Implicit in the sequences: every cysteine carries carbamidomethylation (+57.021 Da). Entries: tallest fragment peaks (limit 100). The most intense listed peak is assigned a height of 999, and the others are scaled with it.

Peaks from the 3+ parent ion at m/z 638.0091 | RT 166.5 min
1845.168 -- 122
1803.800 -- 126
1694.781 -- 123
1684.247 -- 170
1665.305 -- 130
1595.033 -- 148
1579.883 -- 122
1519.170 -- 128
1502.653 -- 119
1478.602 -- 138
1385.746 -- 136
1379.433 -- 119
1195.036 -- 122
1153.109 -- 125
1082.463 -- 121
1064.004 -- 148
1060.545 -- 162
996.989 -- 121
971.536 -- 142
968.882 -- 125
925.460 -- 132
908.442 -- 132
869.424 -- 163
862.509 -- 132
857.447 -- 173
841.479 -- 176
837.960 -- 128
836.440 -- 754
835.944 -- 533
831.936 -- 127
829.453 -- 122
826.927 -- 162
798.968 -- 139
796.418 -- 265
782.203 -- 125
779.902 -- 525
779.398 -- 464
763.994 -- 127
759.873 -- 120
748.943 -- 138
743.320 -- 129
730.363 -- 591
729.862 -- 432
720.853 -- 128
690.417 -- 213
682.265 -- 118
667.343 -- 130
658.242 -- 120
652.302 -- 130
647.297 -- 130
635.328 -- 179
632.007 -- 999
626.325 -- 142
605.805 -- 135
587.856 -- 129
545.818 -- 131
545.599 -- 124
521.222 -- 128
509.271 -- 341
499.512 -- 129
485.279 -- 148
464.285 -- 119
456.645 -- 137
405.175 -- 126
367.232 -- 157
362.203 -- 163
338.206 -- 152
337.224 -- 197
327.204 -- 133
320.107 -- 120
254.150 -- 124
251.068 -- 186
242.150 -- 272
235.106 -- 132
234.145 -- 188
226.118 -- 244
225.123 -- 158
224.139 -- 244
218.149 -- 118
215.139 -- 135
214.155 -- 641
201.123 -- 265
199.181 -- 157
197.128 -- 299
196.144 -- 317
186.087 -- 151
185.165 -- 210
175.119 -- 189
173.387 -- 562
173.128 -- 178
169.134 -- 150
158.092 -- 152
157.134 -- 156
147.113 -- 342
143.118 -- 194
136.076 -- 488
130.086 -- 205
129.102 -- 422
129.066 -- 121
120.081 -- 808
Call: unassigned
Precursor neutral mass: 1911.005 Da

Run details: The sample: organism: human gut microbiota; material: fecal microbes (stool). The protease used was trypsin. The mass spectrometer used was Orbitrap Fusion, with HCD as the fragmentation method.